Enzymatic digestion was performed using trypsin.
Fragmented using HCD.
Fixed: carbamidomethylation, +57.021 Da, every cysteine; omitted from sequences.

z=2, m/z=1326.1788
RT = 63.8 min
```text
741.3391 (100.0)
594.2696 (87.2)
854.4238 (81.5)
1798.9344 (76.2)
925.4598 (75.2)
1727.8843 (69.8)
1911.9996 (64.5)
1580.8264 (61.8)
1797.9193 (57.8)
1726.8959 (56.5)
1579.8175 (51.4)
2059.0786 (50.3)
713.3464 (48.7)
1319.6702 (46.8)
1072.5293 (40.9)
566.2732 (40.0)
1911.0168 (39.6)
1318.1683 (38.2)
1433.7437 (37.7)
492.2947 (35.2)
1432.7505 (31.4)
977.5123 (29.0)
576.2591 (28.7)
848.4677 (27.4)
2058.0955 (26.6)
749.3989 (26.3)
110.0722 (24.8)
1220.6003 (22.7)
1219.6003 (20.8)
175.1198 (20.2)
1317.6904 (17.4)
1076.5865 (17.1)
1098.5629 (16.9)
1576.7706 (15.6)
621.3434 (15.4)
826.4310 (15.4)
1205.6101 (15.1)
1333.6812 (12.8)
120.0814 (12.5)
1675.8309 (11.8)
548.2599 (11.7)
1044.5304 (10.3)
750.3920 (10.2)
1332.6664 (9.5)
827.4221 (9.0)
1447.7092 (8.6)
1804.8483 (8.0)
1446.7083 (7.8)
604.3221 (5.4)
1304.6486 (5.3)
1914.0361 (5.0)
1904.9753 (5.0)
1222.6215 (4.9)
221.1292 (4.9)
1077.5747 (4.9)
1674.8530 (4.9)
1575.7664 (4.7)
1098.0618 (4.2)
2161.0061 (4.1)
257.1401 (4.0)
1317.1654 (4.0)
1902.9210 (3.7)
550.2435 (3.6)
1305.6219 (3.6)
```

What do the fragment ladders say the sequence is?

At charge 2+, a precursor m/z of 1326.1788 gives a neutral mass of 2650.343 Da.

Here is the y series, read from the C-terminus and starting from water plus a proton (19.018):
y1 175.1198: +156.1020 = R
y 492.2947: +317.1749 = unidentified residues
y 621.3434: +129.0487 = E
y 749.3989: +128.0555 = Q
y 848.4677: +99.0688 = V
y 977.5123: +129.0446 = E
y 1076.5865: +99.0742 = V
y 1205.6101: +129.0236 = E
y 1319.6702: +114.0601 = N
y 1432.7505: +113.0803 = L/I
y 1579.8175: +147.0670 = F
y 1726.8959: +147.0784 = F
y 1797.9193: +71.0234 = A
y 1911.0168: +113.0975 = L/I
y 2058.0955: +147.0787 = F
Gap from the last y ion to MH+: 593.25 = unidentified residues

b ladder as read from the N-terminus, with a proton (1.007) as the base:
b 594.2696: +593.2623 = unidentified residues
b 741.3391: +147.0695 = F
b 854.4238: +113.0847 = L/I
b 925.4598: +71.0360 = A
b 1072.5293: +147.0695 = F
b 1219.6003: +147.0710 = F
b 1332.6664: +113.0661 = L/I
b 1446.7083: +114.0419 = N
b 1575.7664: +129.0581 = E
b 1674.8530: +99.0866 = V

Putting the steps together: [593.2623 Da]FLAFFLNEVEVQE[317.1749 Da]R. This is not a full sequence. Any L could be I.

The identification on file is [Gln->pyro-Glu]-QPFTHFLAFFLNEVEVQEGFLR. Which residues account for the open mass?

[Gln->pyro-Glu]-QPFTH weighs 593.260, for the gap of 593.2623.
GFL weighs 317.174, for the gap of 317.1749.
Its calculated mass is 2650.322 Da, and the precursor gives 2650.343.

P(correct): 99%
Peak labels: 741.3391: b6, 594.2696: b5, 854.4238: b7, 1798.9344: y15 13C, 925.4598: b8, 1580.8264: y13 13C, 1797.9193: y15, 1726.8959: y14, 1579.8175: y13, 713.3464: a6, 1319.6702: y11, 1072.5293: b9, 566.2732: a5, 1911.0168: y16, 1433.7437: y12 13C, 492.2947: y4, 1432.7505: y12, 977.5123: y8, 576.2591: b5-H2O, 848.4677: y7, 2058.0955: y17, 749.3989: y6, 110.0722: imm H, 1220.6003: b10 13C, 1219.6003: b10, 175.1198: y1, 1076.5865: y9, 621.3434: y5, 826.4310: a7, 1205.6101: y10, 1333.6812: b11 13C, 120.0814: imm F, 1044.5304: a9, 1332.6664: b11, 1447.7092: b12 13C, 1446.7083: b12, 604.3221: y5-NH3, 1674.8530: b14, 1575.7664: b13, 1098.0618: y18 2+, 1317.1654: parent-H2O 2+, 1902.9210: b16